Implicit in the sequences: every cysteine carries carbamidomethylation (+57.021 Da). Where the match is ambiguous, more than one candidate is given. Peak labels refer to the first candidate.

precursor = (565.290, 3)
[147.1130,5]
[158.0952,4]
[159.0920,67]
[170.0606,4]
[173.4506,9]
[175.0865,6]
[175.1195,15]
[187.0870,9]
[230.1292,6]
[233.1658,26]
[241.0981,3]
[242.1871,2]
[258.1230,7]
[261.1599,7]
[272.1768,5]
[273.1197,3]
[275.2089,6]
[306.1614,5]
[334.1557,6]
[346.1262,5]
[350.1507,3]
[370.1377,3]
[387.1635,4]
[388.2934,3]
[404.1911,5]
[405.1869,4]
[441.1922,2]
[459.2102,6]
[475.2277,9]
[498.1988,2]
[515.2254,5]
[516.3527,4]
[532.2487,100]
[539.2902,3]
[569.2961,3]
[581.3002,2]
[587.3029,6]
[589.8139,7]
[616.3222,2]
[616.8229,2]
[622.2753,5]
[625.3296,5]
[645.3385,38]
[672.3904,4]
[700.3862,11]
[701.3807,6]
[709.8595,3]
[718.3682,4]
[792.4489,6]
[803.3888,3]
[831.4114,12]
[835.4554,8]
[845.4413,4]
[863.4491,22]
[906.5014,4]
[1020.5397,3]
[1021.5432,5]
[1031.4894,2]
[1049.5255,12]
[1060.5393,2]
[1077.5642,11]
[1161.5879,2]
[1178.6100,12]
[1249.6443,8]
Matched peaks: 532.2487 [y5]; 159.0920 [imm(W)]; 645.3385 [y6]; 863.4491 [b7]; 175.1195 [y1]; 831.4114 [y7]; 1049.5255 [b8]; 700.3862 [b6]; 475.2277 [y4]; 835.4554 [a7]; 587.3029 [b5]; 459.2102 [internal ITED]; 1021.5432 [a8]; 404.1911 [y3]; 515.2254 [y5-17]; 346.1262 [internal TED]; 672.3904 [a6]; 845.4413 [b7-18]; 387.1635 [y3-17]; 158.0952 [y1-17]; 273.1197 [y2-17]; 350.1507 [internal YW]; 569.2961 [b5-18]; 242.1871 [b2]
Interpretation: KITEDLYWIGANDR
Estimated confidence: 0.99
Formula: C76H116N20O24; Explained intensity: 62%; Source protein: Metallo-beta-lactamase domain protein (HMPREF0397_1186, D5RDA1); Location: 6-19; Organism: Fusobacterium nucleatum; Observed mass: 1692.848 Da; Order not fixed by the main ion series: K1-I2, T3-D5, N12-D13

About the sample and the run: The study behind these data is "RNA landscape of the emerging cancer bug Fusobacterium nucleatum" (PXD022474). The biological material was derived from Fusobacterium nucleatum subsp. nucleatum ATCC 23726. Conditions of this sample: strain: ATCC 23726. The peptides result from digestion with trypsin. Acquisition: HCD on Orbitrap Fusion.